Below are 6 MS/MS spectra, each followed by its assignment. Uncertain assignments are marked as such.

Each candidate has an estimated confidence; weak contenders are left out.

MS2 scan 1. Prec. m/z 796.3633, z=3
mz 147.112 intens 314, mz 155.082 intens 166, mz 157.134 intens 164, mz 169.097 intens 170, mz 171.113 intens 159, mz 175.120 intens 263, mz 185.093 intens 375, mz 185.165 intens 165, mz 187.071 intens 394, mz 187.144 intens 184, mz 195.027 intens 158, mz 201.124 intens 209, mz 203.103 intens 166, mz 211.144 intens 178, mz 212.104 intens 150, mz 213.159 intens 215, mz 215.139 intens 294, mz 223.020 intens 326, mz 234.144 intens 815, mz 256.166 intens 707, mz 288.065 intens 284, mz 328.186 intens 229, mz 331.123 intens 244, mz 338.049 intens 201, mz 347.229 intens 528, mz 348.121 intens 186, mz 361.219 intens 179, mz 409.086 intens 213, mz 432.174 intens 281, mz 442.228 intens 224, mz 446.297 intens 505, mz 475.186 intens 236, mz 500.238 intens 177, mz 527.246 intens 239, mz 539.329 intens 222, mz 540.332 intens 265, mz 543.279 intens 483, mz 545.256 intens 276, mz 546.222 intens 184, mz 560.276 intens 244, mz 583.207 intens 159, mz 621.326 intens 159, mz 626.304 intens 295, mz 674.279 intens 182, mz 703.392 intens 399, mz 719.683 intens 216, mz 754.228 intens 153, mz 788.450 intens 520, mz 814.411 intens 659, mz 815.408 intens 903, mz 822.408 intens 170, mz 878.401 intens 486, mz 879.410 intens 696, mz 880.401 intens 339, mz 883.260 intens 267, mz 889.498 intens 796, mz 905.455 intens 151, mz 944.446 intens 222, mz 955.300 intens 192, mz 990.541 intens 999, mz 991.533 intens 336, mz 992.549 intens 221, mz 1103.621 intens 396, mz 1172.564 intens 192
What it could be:
1. ADC[+119.0041]PTM[+15.9949]EAQTTLTTNDIVISK - about even
Identified fragments: 147.112 = y1; 234.144 = y2; 347.229 = y3; 446.297 = y4; 788.450 = y7; 889.498 = y8; 990.541 = y9; 1103.621 = y10; 187.071 = b2; 409.086 = b3; 754.228 = b6; 883.260 = b7; 215.139 = y4-NH3^2; 328.186 = int DIV; 331.123 = int TND; 348.121 = int M[+15.9949]EA; 432.174 = int TTND; 442.228 = int NDIV; 475.186 = int PTM[+15.9949]E; 546.222 = int PTM[+15.9949]EA; 674.279 = int PTM[+15.9949]EAQ

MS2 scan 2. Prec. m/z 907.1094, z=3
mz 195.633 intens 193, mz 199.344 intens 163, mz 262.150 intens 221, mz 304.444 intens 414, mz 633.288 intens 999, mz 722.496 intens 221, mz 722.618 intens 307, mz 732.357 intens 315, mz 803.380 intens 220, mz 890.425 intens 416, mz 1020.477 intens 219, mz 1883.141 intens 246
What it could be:
1. NLLEMMAC[+71.0371]DRLSQSGHM[+15.9949]LLNLSR - less likely
2. NLLEM[+15.9949]MAC[+71.0371]DRLSQSGHMLLNLSR - less likely
3. NLLEMM[+15.9949]AC[+71.0371]DRLSQSGHMLLNLSR - less likely
These differ only in where the modification sits.
Identified fragments under the best match: 262.150 = y2; 732.357 = b6; 803.380 = b7

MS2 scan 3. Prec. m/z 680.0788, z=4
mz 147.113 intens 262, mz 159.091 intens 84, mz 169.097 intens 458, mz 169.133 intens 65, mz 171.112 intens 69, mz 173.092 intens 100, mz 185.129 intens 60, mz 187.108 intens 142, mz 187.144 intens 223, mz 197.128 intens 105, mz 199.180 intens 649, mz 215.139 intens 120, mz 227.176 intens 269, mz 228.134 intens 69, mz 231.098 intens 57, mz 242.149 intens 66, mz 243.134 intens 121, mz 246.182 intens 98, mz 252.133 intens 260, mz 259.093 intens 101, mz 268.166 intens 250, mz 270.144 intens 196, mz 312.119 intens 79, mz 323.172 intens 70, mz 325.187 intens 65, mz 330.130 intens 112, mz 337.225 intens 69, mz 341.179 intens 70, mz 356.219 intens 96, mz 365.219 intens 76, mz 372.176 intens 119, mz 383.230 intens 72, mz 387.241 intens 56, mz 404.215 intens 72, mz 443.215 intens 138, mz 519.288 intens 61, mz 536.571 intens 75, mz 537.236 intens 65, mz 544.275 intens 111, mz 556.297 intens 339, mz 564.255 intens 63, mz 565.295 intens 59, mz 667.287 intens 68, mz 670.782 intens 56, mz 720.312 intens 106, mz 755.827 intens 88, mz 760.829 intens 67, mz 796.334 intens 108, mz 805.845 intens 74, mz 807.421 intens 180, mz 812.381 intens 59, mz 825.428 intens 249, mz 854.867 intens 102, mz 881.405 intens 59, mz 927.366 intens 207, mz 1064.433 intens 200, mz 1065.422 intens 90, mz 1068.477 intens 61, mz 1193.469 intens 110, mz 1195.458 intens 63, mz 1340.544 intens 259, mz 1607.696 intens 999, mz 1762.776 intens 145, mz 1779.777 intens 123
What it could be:
1. IIEEAPATIATPAVFEHMEQC[+119.0041]AVK - about even
Identified fragments: 147.113 = y1; 246.182 = y2; 667.287 = y5; 796.334 = y6; 927.366 = y7; 1064.433 = y8; 1193.469 = y9; 1340.544 = y10; 670.782 = y10^2; 720.312 = y11^2; 755.827 = y12^2; 1607.696 = y13; 536.571 = y13^3; 854.867 = y14^2; 1779.777 = y15; 227.176 = b2; 356.219 = b3; 556.297 = b5; 825.428 = b8; 1762.776 = y15-NH3; 881.405 = y15-H2O^2; 807.421 = b8-H2O; 199.180 = a2; 169.097 = int AP; 171.112 = int AV; 173.092 = int AT; 185.129 = int IA; 187.144 = int TI-CO; 197.128 = int TI-H2O; 215.139 = int TI; 231.098 = int EE-CO; 243.134 = int IE; 252.133 = int PAT-H2O; 259.093 = int EE; 268.166 = int PAV; 270.144 = int PAT; 312.119 = int EEA-H2O; 330.130 = int EEA; 372.176 = int IEE; 383.230 = int PATI; 443.215 = int IEEA; 544.275 = int PAVFE

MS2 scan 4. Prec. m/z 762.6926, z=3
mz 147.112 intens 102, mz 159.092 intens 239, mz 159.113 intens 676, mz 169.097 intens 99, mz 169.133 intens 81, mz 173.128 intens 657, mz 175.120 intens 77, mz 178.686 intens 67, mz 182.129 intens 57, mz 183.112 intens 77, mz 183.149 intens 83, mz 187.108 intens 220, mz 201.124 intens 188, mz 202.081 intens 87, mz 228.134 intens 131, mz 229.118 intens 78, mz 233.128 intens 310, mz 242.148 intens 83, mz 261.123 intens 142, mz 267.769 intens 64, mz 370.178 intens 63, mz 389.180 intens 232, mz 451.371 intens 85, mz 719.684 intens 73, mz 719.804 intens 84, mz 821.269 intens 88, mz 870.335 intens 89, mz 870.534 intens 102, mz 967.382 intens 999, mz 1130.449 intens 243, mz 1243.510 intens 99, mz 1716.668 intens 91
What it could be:
1. SVNSLDGLASVLYPGC[+119.0041]DTLDK - less likely
Identified fragments: 147.112 = y1; 870.335 = y7; 967.382 = y8; 1130.449 = y9; 187.108 = b2; 169.097 = b2-H2O; 159.113 = a2; 173.128 = int SL-CO; 183.112 = int SL-H2O; 201.124 = int SL; 202.081 = int NS; 229.118 = int LD; 233.128 = int YP-CO; 242.148 = int GLA; 261.123 = int YP

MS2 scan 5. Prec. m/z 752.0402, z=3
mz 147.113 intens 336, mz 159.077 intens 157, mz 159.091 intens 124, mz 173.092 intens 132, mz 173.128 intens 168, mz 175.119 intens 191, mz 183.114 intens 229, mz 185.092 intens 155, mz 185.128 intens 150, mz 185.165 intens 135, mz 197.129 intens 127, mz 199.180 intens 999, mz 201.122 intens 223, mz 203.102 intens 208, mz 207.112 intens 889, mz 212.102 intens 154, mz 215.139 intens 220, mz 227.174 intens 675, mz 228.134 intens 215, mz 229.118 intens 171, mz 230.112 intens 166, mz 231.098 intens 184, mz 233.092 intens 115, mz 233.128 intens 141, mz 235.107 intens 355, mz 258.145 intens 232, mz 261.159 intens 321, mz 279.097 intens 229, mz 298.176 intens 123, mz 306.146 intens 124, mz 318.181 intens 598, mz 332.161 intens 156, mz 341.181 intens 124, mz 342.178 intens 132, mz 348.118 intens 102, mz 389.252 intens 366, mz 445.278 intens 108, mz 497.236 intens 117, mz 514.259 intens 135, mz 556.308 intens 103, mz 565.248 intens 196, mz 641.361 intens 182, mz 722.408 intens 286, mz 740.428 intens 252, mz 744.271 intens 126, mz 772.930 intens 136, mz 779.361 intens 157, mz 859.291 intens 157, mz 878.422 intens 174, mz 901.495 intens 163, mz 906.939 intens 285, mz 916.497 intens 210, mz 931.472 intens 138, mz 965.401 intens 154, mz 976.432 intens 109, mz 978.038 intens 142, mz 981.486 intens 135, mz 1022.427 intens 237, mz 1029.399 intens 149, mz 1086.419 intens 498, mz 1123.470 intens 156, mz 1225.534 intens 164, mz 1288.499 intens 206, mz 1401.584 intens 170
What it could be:
1. ILATGANVILTTGGIDDM[+15.9949]C[+119.0041]LK - about even
Identified fragments: 147.113 = y1; 744.271 = y5; 859.291 = y6; 1029.399 = y8; 1086.419 = y9; 1288.499 = y11; 1401.584 = y12; 227.174 = b2; 641.361 = b7; 740.428 = b8; 233.092 = y3-NH3^2; 565.248 = y4-CH4SO; 965.401 = y8-CH4SO; 1022.427 = y9-CH4SO; 1123.470 = y10-CH4SO; 722.408 = b8-H2O; 199.180 = a2; 212.102 = int ATG-H2O; 228.134 = int GGI; 230.112 = int ATG; 342.178 = int GANV

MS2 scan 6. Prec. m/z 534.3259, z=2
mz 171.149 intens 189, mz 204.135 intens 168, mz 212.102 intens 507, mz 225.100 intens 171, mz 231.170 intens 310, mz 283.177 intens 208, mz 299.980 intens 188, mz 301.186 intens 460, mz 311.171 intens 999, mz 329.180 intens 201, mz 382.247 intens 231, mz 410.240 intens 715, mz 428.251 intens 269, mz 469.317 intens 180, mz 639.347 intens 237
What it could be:
1. ASGLVPNVVVL - more likely than not
Identified fragments: 231.170 = y2; 329.180 = b4; 428.251 = b5; 639.347 = b7; 311.171 = b4-H2O; 410.240 = b5-H2O; 301.186 = a4; 212.102 = int PN

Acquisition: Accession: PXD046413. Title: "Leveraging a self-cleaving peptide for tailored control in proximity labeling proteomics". The sample was obtained from Homo sapiens. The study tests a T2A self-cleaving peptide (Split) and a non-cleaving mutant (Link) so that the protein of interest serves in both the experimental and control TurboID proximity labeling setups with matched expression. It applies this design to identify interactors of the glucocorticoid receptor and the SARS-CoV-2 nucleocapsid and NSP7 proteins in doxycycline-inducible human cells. The digestion used trypsin. Instrument of acquisition: Q Exactive HF. Where isotope peaks gave a fragment's charge, it was converted to its singly charged m/z.